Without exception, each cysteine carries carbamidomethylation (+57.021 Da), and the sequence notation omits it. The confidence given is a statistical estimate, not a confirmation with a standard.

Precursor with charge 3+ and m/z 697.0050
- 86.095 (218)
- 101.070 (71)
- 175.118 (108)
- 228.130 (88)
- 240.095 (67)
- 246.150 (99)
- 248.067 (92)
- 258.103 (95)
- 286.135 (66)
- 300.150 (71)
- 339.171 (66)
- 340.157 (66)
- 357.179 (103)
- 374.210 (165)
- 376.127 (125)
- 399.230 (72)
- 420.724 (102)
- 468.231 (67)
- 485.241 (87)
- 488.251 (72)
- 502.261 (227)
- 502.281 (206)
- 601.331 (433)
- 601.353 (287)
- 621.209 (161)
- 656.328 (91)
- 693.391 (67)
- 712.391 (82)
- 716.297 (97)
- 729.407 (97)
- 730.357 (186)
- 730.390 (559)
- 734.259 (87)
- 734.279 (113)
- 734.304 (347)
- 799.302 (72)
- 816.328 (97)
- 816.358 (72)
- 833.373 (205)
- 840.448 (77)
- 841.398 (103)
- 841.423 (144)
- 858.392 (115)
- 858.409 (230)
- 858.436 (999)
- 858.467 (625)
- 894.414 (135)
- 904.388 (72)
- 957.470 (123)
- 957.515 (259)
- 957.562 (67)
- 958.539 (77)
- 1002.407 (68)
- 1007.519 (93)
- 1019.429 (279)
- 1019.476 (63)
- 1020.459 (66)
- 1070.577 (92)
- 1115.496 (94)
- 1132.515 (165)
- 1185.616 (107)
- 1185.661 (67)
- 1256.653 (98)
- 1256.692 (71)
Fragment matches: 86.095 is imm. L/I, 101.070 is imm. Q, 175.118 is y1, 248.067 is b2, 357.179 is y6-NH3++, 374.210 is y3, 376.127 is b3, 420.724 is y7-H2O++, 485.241 is y4-NH3, 502.281 is y4, 601.331 is y5, 621.209 is b5, 716.297 is b6-H2O, 730.390 is y6, 734.304 is b6, 816.328 is b7-NH3, 833.373 is b7, 840.448 is y7-H2O, 841.423 is y7-NH3, 858.436 is y7, 904.388 is b8, 957.515 is y8, 1002.407 is b9-NH3, 1019.429 is b9, 1070.577 is y9, 1115.496 is b10-NH3, 1132.515 is b10, 1185.616 is y10, 1256.653 is y11
Leading candidate: SCQMNLVADLVQEVQQAR [very high]
Mods: only the fixed ones
Monoisotopic mass: 2088.0092 Da
Precursor mass error: -7.7 ppm
Intensity explained: 58%
Cleavages seen: 14 of 17
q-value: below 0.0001
Protein: FAS-associated death domain protein (FADD, Q13158)
Residues: 167-184
Organism: Homo sapiens
Precursor neutral mass: 2087.993 Da
Residues the ladder does not order: S1-C2, M4-N5, Q16-A17

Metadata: Organism of origin: Homo sapiens. Recorded for this sample: material: induced pluripotent stem cells; strain: 32R1-P32. The sample was digested using trypsin. Acquired on TripleTOF 5600.